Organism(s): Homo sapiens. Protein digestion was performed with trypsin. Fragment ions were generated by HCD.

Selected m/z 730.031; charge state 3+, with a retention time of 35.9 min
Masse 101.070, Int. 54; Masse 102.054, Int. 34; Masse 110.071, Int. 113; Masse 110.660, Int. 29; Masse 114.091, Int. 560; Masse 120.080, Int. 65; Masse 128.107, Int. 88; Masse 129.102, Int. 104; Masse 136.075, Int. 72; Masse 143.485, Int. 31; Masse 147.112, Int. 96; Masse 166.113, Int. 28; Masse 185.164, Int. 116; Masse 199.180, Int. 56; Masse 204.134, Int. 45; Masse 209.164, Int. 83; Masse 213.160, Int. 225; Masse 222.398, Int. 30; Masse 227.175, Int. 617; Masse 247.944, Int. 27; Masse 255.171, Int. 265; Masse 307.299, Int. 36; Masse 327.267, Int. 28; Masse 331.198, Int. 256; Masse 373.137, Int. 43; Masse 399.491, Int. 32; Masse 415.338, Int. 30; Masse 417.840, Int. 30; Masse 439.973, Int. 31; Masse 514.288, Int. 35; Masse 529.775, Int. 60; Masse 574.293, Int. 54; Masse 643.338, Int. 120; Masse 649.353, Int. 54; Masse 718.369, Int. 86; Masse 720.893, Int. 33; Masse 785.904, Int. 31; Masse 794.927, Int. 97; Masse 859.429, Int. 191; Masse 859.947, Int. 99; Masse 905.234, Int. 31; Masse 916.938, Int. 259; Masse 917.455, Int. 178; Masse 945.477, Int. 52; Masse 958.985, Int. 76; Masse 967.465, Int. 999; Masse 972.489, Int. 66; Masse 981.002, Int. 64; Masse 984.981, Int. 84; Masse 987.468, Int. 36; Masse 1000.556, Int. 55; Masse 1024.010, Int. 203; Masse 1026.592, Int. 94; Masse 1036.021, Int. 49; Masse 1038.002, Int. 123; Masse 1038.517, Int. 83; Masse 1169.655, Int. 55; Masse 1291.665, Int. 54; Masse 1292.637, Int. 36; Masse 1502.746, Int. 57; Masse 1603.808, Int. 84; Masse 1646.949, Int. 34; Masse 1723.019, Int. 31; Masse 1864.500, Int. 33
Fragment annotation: 147.112 y1; 331.198 y3; 643.338 y6; 649.353 y12^2; 859.429 y15^2; 916.938 y16^2; 967.465 y17^2; 1024.010 y18^2; 255.171 b2; 129.102 y1-H2O; 785.904 y14-H2O^2; 114.091 a1; 227.175 a2; 373.137 int DEQ; 101.070 Imm-Q; 102.054 Imm-E; 136.075 Imm-Y
Suggested sequence: [+42.0106]-VLTDEQYQAVRAEPTNPSK
Assignment confidence: probable, 90%
Modified residues: acetylation on the N-terminus
Elemental formula: C94H150N26O34
Monoisotopic mass: 2187.0808 Da
Intensity explained: 57%
Observed mass: 2187.071 Da